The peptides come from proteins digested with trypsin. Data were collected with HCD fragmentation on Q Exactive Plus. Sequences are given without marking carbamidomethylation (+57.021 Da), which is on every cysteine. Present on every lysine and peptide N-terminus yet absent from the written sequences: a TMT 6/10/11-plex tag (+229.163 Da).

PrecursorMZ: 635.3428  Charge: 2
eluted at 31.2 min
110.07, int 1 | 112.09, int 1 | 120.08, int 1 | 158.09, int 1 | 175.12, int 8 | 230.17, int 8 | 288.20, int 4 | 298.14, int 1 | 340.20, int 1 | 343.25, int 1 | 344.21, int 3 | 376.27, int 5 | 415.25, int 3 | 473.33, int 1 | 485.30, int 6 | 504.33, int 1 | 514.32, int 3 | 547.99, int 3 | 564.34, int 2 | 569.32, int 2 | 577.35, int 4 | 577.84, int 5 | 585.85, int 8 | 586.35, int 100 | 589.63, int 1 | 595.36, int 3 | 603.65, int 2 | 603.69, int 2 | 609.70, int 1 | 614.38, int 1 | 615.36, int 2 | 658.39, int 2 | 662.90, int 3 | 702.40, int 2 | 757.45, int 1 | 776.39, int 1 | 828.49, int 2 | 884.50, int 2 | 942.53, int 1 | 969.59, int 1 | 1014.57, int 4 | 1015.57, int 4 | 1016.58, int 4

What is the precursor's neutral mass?
From (m/z − 1.00728) × 2 we get 1268.671 Da.

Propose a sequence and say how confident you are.
NAVTSLS[+79.9663]IR
ID confidence: strong

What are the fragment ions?
| m/z | ion |
|---|---|
| 112.09 | R-NH3 immonium |
| 158.09 | y1-NH3 |
| 175.12 | y1 |
| 230.17 | tag ion |
| 288.20 | y2 |
| 344.21 | b1 |
| 415.25 | b2 |
| 514.32 | b3 |
| 586.35 | prec-H3PO4²⁺ |
| 615.36 | b4 |
| 658.39 | y6-H3PO4 |
| 702.40 | b5 |
| 757.45 | y7-H3PO4 |
| 828.49 | y8-H3PO4 |
| 884.50 | b7-H3PO4 |

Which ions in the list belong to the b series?
b1, b2, b3, b4 and b5.

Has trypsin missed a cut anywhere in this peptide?
No.

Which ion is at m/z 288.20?
The peak at m/z 288.20 comes from y2, that is, the last 2 residues (IR), charge 1+.